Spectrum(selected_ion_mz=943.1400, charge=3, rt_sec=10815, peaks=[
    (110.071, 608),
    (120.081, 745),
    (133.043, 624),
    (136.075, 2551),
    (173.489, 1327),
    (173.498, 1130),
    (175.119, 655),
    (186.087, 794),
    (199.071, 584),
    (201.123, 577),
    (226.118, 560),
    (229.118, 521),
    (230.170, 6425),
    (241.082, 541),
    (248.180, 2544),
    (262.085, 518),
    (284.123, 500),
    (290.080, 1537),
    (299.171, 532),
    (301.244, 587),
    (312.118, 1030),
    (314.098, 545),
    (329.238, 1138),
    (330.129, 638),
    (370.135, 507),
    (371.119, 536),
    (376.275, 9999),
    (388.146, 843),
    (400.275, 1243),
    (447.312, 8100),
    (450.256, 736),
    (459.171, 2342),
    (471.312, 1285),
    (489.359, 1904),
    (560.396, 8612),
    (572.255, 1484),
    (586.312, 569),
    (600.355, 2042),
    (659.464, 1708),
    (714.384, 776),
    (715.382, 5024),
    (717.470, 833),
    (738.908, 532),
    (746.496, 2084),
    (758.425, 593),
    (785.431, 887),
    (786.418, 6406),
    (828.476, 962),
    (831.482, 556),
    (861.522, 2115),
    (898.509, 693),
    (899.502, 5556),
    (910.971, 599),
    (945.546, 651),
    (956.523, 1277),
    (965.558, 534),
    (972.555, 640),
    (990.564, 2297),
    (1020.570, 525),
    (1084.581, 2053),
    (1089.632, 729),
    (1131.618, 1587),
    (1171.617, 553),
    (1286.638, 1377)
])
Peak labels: 376.275 y1, 447.312 y2, 560.396 y3, 659.464 y4, 746.496 y5, 861.522 y6, 990.564 y7, 1089.632 y8, 329.238 b1, 400.275 b2, 471.312 b3, 600.355 b4, 715.382 b5, 786.418 b6, 899.502 b7, 956.523 b8, 1084.581 b9, 1171.617 b10, 1286.638 b11, 972.555 y7-H2O, 301.244 a1, 758.425 a6, 186.087 internal GQ, 201.123 internal EV-CO, 229.118 internal EV, 262.085 internal C[+57.0215]E-CO, 290.080 internal C[+57.0215]E, 299.171 internal IGQ, 388.146 internal GQSD, 133.043 immonium C(cam), 136.075 immonium Y, 230.170 tag ion
Interpretation: [+229.1629]-VAAEN[+0.9840]AIGQSDYC[+57.0215]EVEDSVLAK[+229.1629] (99%)
Theoretical neutral mass: 2826.3999 Da | Explained intensity: 74% | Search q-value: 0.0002 | Stretches of unproven order: Y12-E14

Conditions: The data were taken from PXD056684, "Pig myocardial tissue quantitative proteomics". The analysed material came from Sus scrofa domesticus. Myocardial proteins were digested with trypsin on 30K filters and labelled with TMT10plex. Peptides were separated on a 50 cm C18 nano-column with a 300 min gradient and analysed on an Orbitrap Fusion by DDA with HCD fragmentation. Sample conditions: strain: Large White; material: myocardial tissue. Proteolysis: trypsin. Spectra were recorded on Orbitrap Fusion using HCD fragmentation.